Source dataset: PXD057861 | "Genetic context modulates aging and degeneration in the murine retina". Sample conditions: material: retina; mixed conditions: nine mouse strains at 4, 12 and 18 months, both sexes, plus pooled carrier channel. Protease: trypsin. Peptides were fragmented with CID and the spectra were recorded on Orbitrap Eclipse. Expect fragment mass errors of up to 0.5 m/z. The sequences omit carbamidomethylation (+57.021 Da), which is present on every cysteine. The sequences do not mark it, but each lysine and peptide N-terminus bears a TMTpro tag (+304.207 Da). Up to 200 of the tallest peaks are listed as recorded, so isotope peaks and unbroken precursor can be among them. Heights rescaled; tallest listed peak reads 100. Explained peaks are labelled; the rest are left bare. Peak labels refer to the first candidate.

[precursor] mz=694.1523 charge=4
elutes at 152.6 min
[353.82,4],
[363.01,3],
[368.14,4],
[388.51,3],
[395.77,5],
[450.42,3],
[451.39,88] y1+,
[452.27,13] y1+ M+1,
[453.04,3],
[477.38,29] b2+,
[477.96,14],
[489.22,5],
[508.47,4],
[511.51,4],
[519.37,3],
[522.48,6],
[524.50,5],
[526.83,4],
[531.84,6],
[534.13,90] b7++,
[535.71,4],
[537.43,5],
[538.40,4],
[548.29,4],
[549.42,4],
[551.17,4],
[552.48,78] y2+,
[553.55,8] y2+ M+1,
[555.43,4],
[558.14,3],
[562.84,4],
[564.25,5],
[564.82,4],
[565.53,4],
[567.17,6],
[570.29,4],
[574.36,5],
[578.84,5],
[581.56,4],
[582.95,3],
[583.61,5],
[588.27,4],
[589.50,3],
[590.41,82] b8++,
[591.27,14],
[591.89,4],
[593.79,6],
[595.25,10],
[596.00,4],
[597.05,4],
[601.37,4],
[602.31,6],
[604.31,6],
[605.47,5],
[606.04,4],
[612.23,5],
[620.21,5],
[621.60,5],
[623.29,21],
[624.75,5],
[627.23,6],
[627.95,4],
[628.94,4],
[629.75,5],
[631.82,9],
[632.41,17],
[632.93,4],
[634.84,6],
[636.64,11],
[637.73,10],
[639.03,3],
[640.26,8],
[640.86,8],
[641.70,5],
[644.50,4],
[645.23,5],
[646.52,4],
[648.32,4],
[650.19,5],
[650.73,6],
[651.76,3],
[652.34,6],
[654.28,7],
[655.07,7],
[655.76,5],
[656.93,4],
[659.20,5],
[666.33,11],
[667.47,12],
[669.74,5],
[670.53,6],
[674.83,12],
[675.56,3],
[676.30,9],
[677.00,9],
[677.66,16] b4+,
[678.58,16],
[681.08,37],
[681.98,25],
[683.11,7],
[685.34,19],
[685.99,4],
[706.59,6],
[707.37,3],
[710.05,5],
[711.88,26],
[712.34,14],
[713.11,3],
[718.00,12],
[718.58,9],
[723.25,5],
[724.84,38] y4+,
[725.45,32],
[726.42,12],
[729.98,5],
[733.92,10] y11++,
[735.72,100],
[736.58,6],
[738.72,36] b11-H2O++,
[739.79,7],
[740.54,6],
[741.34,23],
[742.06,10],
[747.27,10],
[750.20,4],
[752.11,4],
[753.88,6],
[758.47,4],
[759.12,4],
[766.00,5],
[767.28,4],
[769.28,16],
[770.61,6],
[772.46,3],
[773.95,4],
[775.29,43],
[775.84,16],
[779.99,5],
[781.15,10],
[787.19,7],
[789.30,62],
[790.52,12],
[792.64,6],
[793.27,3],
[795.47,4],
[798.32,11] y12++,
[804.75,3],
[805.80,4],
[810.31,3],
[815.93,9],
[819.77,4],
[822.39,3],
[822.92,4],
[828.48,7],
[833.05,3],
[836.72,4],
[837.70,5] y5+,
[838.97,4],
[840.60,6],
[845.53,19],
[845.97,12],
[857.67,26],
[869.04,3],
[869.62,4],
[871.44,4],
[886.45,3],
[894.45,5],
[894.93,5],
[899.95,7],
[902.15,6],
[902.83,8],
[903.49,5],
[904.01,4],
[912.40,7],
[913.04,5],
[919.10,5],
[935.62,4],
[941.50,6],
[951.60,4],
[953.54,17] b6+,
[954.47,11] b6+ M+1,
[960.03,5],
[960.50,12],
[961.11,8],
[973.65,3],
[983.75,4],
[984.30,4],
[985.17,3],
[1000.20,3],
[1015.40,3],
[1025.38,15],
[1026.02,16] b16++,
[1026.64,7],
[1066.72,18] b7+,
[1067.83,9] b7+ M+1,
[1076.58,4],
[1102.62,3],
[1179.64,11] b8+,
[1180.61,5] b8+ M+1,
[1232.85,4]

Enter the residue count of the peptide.
20 residues in total.

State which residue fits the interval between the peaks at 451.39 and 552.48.
For a gap of 101.09, the match is threonine (T), with residue mass 101.05.

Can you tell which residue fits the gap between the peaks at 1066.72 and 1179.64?
The spacing of 112.92 matches leucine or isoleucine (L/I), whose residue mass is 113.08.

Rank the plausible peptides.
{"DGVTLYLLQSVDQSLLTATK": "confident, 99%"}